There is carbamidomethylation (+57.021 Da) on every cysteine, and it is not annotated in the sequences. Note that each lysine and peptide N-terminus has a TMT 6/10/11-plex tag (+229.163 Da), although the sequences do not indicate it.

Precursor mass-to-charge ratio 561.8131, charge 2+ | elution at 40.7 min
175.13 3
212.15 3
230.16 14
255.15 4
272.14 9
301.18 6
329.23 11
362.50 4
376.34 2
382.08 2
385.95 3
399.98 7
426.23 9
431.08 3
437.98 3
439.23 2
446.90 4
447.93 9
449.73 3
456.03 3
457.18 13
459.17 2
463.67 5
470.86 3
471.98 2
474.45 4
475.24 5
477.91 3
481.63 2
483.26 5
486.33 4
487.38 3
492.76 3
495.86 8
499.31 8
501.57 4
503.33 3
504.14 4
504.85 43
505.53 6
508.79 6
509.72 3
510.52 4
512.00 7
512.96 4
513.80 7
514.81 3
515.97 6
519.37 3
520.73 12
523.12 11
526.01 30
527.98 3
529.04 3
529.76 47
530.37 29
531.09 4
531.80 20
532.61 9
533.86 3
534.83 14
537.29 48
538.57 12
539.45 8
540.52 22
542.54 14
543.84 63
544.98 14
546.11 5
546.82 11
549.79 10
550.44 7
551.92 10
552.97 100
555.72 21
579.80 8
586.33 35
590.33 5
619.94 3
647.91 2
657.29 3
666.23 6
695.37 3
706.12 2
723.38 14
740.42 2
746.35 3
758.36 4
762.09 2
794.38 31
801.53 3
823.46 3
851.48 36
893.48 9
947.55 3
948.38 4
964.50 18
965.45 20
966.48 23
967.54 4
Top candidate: VQEHQPR
Match confidence: 99%
Mods: only the fixed ones; Elemental formula: C45[13C]4H80N15[15N]O14; Precursor mass error: -2.5 ppm; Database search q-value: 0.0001; From protein: Serine incorporator 3 (Serinc3, Q5U2V2); Species: Rattus norvegicus; Measured neutral mass: 1121.612 Da; Order not shown by the fragments: none
Annotated peaks: 175.13 = y1, 255.15 = y2-NH3, 272.14 = y2, 301.18 = a1, 329.23 = b1, 426.23 = b5^2, 457.18 = b2, 537.29 = y4, 552.97 = p-H2O^2, 586.33 = b3, 666.23 = y5, 723.38 = b4, 794.38 = y6, 851.48 = b5

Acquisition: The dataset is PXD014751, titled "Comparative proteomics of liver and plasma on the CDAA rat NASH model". The sample comes from Rattus norvegicus. Digestion: trypsin. Fragment spectra were generated by CID and measured on Orbitrap Fusion Lumos. Fragments were measured at unit resolution, so match them within 0.5 m/z.